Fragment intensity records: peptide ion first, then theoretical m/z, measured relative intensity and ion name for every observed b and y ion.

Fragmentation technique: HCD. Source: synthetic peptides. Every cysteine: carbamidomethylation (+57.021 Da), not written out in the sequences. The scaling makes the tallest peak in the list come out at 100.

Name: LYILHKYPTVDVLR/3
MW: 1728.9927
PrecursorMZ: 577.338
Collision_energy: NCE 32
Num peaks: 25
175.1190 12 y1
277.1547 75 b2
288.2030 4 y2
301.1870 1 y5^2
387.2714 27 y3
390.2387 14 b3
400.2372 26 y7^2
466.2737 3 b7^2
481.7689 4 y8^2
502.2984 36 y4
545.8164 9 y9^2
601.3668 35 y5
614.3458 49 y10^2
614.8581 29 b10^2
640.3817 6 b5
670.8879 23 y11^2
702.4145 33 y6
727.4299 31 y12^2
768.4767 8 b6
799.4672 100 y7
808.9616 21 y13^2
931.5400 9 b7
962.5306 59 y8
1090.6255 33 y9
1227.6844 4 y10

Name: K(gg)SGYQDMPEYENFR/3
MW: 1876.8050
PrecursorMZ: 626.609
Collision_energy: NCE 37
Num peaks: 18
175.1190 12 y1
322.1874 6 y2
330.1772 9 b2
339.6639 2 b5^2
387.1987 7 b3
397.1774 1 b6^2
436.2303 18 y3
477.7194 17 y7^2
550.2620 19 b4
565.2729 18 y4
678.3206 8 b5
728.3362 67 y5
793.3475 38 b6
857.3788 45 y6
924.3880 7 b7
954.4316 100 y7
1085.4720 3 y8
1200.4990 2 y9

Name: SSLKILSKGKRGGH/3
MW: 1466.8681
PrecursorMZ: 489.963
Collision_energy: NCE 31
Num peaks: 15
156.0768 57 y1
175.0713 16 b2
306.1722 15 y6^2
370.2197 10 y7^2
413.7357 17 y8^2
416.2504 9 b4
470.2778 59 y9^2
526.8198 99 y10^2
529.3344 10 b5
554.3157 9 y5
590.8673 100 y11^2
611.3372 32 y6
647.4093 49 y12^2
656.9066 13 b13^2
826.4642 12 y8

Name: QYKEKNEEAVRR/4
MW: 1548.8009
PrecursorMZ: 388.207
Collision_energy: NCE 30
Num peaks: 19
166.1137 1 y2^2
175.1190 23 y1
215.6479 4 y3^2
251.1664 29 y4^2
315.6877 37 y5^2
331.2201 2 y2
334.5211 6 y8^3
377.5353 4 y9^3
380.2090 100 y6^2
420.2336 18 y10^3
430.2885 1 y3
437.2305 98 y7^2
459.2370 2 b11^3
474.5880 12 y11^3
501.2780 18 y8^2
549.2667 4 b4
565.7993 24 y9^2
629.8467 4 y10^2
630.3682 3 y5

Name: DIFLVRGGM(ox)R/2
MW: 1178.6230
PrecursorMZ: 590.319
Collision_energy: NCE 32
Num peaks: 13
175.1190 33 y1
229.1183 38 b2
376.1867 43 b3
402.7291 3 y7^2
436.1973 14 y4
476.2633 9 y8^2
489.2708 14 b4
532.8053 100 y9^2
588.3392 3 b5
592.2984 2 y5
744.4403 12 b6
858.4832 3 b8
1005.5186 9 b9

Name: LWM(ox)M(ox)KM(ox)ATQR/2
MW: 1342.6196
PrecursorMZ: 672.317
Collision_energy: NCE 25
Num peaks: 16
175.1190 19 y1
300.1707 31 b2
303.1775 8 y2
404.2252 13 y3
447.2061 17 b3
475.2623 21 y4
522.7354 100 y8^2
594.2415 8 b4
615.7750 54 y9^2
622.2977 28 y5
722.3364 7 b5
750.3927 17 y6
869.3718 7 b6
897.4281 26 y7
940.4089 5 b7
1044.4635 23 y8

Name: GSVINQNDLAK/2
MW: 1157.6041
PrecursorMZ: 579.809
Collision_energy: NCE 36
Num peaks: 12
145.0608 8 b2
147.1128 17 y1
218.1499 21 y2
244.1292 27 b3
331.2340 16 y3
357.2133 3 b4
446.2609 16 y4
458.2484 2 y8^2
560.3038 27 y5
688.3624 20 y6
802.4053 100 y7
915.4894 61 y8

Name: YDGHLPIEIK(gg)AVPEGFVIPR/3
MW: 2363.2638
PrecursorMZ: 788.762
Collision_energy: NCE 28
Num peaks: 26
272.1717 5 y2
385.2558 3 y3
457.7584 20 y8^2
473.1779 6 b4
484.3242 2 y4
507.2926 3 y9^2
586.2620 23 b5
640.8353 6 b10^2
663.8801 1 y11^2
676.3539 8 b11^2
688.4141 8 y6
720.4221 2 y12^2
725.8881 16 b12^2
796.3988 7 b7
817.4567 4 y7
890.0118 6 y15^2
914.5094 100 y8
925.4414 11 b8
946.5538 2 y16^2
990.5149 1 b17^2
1013.5778 9 y9
1038.5255 19 b9
1084.6150 11 y10
1280.6633 2 b10
1351.7004 2 b11
1450.7689 6 b12

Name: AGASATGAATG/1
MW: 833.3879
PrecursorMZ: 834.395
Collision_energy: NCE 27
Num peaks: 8
358.1721 18 b5
459.2198 74 b6
477.2303 35 y6
516.2413 20 b7
548.2675 23 y7
587.2784 96 b8
658.3155 100 b9
759.3632 65 b10

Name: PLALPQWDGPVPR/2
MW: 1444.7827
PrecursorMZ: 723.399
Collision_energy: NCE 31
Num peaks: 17
175.1190 3 y1
211.1441 35 b2
272.1717 7 y2
282.1812 91 b3
395.2653 14 b4
468.2929 2 y4
492.3181 1 b5
525.3143 47 y5
526.2696 5 y9^2
582.8116 2 y10^2
640.3413 5 y6
826.4206 8 y7
954.4792 5 y8
1051.5320 100 y9
1164.6160 9 y10
1235.6531 18 y11
1348.7372 3 y12

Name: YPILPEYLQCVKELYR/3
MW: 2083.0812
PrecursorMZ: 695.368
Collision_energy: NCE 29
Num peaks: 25
175.1190 4 y1
261.1234 12 b2
338.1823 2 y2
374.2074 13 b3
451.2664 3 y3
484.2551 1 y7^2
487.2915 10 b4
548.2844 1 y8^2
580.3090 4 y4
604.8264 2 y9^2
686.3581 9 y10^2
708.4039 5 y5
713.3868 2 b6
750.8794 3 y11^2
799.4058 100 y12^2
807.4723 3 y6
855.9478 31 y13^2
876.4502 2 b7
912.4899 12 y14^2
961.0162 3 y15^2
967.5030 7 y7
1095.5615 6 y8
1208.6456 3 y9
1371.7090 2 y10
1597.8043 1 y12